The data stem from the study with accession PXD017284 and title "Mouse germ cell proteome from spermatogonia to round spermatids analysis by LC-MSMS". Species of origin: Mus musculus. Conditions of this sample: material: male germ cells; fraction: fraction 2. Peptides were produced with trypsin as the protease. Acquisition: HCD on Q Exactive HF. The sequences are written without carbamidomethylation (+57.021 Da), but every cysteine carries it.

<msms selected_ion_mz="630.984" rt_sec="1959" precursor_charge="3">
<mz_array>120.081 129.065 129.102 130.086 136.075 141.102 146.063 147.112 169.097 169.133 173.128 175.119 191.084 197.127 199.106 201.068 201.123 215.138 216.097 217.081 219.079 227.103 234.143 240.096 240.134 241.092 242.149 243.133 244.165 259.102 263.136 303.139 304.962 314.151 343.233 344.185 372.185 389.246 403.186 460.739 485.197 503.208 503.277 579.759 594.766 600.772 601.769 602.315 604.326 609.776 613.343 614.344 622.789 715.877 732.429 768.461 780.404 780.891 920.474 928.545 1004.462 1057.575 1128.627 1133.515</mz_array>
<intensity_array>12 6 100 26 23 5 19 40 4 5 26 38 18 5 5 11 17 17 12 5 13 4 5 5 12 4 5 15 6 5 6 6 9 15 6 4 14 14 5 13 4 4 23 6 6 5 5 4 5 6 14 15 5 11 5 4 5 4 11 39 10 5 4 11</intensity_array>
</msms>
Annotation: 147.112 (y1); 503.277 (y5); 604.326 (y6); 732.429 (y7); 928.545 (y9); 1057.575 (y10); 1128.627 (y11); 715.877 (y14^2); 780.404 (y15^2); 219.079 (b2); 129.102 (y1-H2O); 130.086 (y1-NH3); 201.068 (b2-H2O); 314.151 (b3-H2O); 191.084 (a2)
Possible sequences:
1. MSLESSQAEPVKTPASTK [99%]
Formula: C79H135N21O30S | Theoretical neutral mass: 1889.9404 Da | Intensity explained: 42% | Bonds covered: 10 of 17 | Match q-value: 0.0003 | Protein: Proliferation marker protein Ki-67 (Mki67, E9PVX6) | Neutral mass: 1889.930 Da | Order taken from the database: M1-S2, S5-Q7, P10-V11, P14-T17